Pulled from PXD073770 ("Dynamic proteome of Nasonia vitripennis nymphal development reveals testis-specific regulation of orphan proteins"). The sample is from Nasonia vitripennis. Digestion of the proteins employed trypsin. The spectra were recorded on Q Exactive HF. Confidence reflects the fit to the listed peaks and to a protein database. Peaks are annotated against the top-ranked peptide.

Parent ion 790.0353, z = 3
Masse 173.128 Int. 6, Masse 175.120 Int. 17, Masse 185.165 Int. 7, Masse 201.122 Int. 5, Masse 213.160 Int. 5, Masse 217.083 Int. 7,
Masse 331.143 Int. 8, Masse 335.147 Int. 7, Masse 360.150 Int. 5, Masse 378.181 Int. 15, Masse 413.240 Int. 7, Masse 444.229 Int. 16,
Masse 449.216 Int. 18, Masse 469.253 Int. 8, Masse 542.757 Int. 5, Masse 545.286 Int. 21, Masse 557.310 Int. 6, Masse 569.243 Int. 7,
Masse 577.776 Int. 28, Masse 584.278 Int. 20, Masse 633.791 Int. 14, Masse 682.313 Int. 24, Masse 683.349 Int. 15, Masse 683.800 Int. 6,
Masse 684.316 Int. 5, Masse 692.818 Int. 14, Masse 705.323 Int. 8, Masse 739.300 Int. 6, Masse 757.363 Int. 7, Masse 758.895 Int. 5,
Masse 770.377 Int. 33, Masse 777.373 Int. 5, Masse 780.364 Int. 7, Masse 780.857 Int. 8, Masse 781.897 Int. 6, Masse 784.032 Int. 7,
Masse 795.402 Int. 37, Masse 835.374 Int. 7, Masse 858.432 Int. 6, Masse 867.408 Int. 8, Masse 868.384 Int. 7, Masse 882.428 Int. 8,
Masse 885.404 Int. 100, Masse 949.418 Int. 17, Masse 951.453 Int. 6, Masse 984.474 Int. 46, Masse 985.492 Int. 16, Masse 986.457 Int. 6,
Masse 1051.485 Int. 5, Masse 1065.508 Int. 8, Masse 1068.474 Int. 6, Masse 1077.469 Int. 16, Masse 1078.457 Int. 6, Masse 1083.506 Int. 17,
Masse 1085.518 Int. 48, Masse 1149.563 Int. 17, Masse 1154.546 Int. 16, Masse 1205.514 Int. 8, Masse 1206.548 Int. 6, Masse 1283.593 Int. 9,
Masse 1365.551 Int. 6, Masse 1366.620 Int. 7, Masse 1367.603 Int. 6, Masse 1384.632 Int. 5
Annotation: 469.253 [y4] | 584.278 [y5 +D] | 683.349 [y6 +V] | 770.377 [y7 +S] | 885.404 [y8 +D] | 984.474 [y9 +V] | 1085.518 [y10 +T] | 217.083 [b2 +SE] | 682.313 [b6] | 795.402 [b7 +I] | 882.428 [b8 +S] | 1083.506 [b10 +SN] | 1154.546 [b11 +A] | 577.776 [b11^2] | 1283.593 [b12 +E] | 1384.632 [b13 +T] | 692.818 [b13^2] | 201.122 [y2-17] | 867.408 [y8-18] | 868.384 [y8-17] | 835.374 [y16-17^2] | 951.453 [b9-18] | 1065.508 [b10-18] | 633.791 [b12-17^2] | 1366.620 [b13-18] | 1367.603 [b13-17] | 684.316 [b13-17^2] | 784.032 [p-18^3] | 360.150 [SSNA internal]
ID: SETNHIISSNAETVDSVDNHAK
ID confidence: very strong
Calculated mass: 2367.0939 Da
Bond coverage: 13 of 21
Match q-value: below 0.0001
Residues the ladder does not order: S1-E2, T3-I6, S9-N10, N19-K22